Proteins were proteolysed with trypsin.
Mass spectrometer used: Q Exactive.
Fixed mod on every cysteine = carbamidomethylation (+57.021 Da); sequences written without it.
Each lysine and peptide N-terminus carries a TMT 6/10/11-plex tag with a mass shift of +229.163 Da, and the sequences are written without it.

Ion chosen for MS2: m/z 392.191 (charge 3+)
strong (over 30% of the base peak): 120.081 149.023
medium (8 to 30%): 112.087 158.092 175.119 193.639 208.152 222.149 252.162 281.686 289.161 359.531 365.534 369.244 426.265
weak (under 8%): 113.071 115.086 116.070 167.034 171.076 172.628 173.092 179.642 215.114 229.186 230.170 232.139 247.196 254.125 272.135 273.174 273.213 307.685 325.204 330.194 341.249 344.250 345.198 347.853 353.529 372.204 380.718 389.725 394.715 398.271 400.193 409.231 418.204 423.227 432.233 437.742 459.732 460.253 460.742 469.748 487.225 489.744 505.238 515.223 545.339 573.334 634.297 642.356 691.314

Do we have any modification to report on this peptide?
Yes, this peptide has phosphorylation on S4.

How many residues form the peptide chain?
It contains 8 residues.

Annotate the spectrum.
y1+ at 175.119, y2+ at 232.139, y3+ at 289.161, y4+ at 418.204, b1++ at 193.639, b2++ at 222.149, y1-NH3+ at 158.092, y2-NH3+ at 215.114, y3-NH3+ at 272.135, y4-H2O+ at 400.193, y5-H3PO4+ at 487.225, y6-H3PO4+ at 634.297, y7-H3PO4+ at 691.314, b2-NH3+ at 426.265, b3-NH3+ at 573.334, b4-H3PO4++ at 330.194, b5-H3PO4++ at 394.715, b6-H3PO4++ at 423.227, prec-H3PO4+++ at 359.531, immonium R-NH3 at 112.087, immonium F at 120.081, cleaved tag at 230.170

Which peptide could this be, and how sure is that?
RGFS[Phospho]EGGR (confident, 99%)

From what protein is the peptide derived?
Sarcoplasmic/endoplasmic reticulum calcium ATPase regulator ARLN (ARLN, Q8WVX3), residues 18 to 25.

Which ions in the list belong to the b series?
b1 and b2.

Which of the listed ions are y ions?
y1, y2, y3 and y4.

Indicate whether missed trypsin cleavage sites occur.
Yes, 1: after R1.